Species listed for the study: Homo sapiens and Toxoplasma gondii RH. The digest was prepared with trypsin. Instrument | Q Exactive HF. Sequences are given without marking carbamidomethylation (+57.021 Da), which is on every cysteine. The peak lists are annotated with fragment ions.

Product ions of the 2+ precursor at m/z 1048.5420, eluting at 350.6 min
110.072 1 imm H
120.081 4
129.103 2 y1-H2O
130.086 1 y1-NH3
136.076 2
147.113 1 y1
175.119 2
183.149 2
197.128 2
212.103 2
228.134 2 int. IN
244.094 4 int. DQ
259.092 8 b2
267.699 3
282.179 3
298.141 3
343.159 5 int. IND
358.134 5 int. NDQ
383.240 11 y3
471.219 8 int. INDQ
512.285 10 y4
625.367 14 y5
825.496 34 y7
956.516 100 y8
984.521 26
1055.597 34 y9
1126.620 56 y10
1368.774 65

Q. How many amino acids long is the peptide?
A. The peptide has 18 residues.

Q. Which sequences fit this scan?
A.
1. EEINDQLQAVMSLLEHVK | 99%

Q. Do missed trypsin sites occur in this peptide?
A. No missed cleavages.

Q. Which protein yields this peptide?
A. Transmembrane protein (BN1205_094880, B6KAE7, Toxoplasma gondii), residues 145 to 162.